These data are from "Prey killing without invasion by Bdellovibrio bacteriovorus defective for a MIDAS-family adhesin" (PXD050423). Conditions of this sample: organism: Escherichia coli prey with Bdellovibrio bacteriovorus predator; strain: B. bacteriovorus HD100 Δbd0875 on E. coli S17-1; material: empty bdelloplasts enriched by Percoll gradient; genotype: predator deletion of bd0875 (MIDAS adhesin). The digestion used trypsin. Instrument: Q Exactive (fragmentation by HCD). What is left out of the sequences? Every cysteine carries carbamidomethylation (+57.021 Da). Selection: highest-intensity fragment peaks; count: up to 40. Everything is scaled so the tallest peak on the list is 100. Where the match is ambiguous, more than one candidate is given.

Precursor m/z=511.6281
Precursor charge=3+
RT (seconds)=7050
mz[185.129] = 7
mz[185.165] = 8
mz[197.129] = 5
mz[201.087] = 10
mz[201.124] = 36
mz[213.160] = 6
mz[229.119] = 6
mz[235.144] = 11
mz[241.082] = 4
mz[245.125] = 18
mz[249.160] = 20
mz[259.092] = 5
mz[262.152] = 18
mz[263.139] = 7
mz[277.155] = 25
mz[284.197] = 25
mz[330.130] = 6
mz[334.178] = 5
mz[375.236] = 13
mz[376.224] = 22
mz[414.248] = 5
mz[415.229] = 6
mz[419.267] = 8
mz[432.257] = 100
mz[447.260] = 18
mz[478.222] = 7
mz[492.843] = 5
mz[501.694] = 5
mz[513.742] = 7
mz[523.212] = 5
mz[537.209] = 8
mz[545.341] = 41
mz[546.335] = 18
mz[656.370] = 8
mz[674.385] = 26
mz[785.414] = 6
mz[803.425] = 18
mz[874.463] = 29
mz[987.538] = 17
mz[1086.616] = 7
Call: AVLYVIAEELGISR
Assignment confidence: 99%
Modified residues: none; Formula: C70H117N17O21; Theoretical neutral mass: 1531.8610 Da; Precursor mass error: +1.0 ppm; Backbone bonds with an ion: 10 of 13; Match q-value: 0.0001; Residues the ladder does not order: A1-L3, S13-R14
Fragment assignments: 262.152 [y2 +SR], 375.236 [y3 +I], 432.257 [y4 +G], 545.341 [y5 +L], 674.385 [y6 +E], 803.425 [y7 +E], 874.463 [y8 +A], 987.538 [y9 +I], 1086.616 [y10 +V], 284.197 [b3 +AVL], 447.260 [b4 +Y], 546.335 [b5 +V], 245.125 [y2-NH3], 414.248 [y4-H2O], 415.229 [y4-NH3], 656.370 [y6-H2O], 785.414 [y7-H2O], 419.267 [a4], 185.129 [internal-IA], 185.165 [internal-VL-CO], 201.087 [internal-AE], 201.124 [internal-IS], 213.160 [internal-VL], 235.144 [internal-YV-CO], 241.082 [internal-EE-H2O], 249.160 [internal-LY-CO], 259.092 [internal-EE], 263.139 [internal-YV], 277.155 [internal-LY], 330.130 [internal-AEE], 376.224 [internal-VLY]